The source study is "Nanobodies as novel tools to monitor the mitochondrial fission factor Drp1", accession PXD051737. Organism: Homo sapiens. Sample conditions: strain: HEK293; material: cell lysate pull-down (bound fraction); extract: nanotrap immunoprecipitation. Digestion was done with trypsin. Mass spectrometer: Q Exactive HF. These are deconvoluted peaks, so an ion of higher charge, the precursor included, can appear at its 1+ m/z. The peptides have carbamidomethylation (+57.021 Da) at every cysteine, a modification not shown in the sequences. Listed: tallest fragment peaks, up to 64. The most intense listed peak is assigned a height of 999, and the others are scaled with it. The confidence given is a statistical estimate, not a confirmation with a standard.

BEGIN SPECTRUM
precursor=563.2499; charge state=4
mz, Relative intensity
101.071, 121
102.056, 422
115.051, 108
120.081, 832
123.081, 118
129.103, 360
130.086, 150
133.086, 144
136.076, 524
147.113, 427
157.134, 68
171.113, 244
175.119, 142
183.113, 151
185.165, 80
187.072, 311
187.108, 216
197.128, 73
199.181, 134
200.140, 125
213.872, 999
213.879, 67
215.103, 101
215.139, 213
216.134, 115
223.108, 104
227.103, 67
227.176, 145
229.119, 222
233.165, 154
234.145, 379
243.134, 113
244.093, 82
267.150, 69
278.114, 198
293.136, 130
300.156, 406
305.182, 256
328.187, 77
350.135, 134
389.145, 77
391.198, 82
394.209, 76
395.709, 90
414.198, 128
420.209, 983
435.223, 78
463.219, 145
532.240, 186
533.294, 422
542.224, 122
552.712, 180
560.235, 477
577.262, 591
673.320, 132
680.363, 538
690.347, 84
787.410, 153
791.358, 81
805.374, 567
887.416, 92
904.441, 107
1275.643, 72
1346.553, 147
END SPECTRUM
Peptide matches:
- LGEYNIDVLEGGEQFIDASK with an iron(III) ion in place of three protons (+52.911 Da); the site is not settled - 0.90
Source protein: Anionic trypsin (Q29463); Residues: 73-92; Species: Bos taurus
Assignments: immonium Q (101.071), immonium E (102.056), internal GG (115.051), immonium F (120.081), y1-H2O (129.103), y1-NH3 (130.086), immonium Y (136.076), y1 (147.113), b2 (171.113), internal GE (187.072), internal DV-CO (187.108), internal DV (215.103), internal LE-CO (215.139), y2-H2O (216.134), internal ID (229.119), y2 (234.145), internal LE (243.134), internal EGG (244.093), y5²⁺ (267.150), internal YN (278.114), b3 (300.156), y3 (305.182), internal IDV (328.187), internal GEY (350.135), internal YNI (391.198), y7-H2O²⁺ (395.709), y4 (420.209), a4 (435.223), b4 (463.219), y5 (533.294), y10²⁺ (552.712), b5-NH3 (560.235), b5 (577.262), b6-NH3 (673.320), y6 (680.363), b6 (690.347), b7 (805.374), b8-NH3 (887.416), b8 (904.441), y12 (1346.553)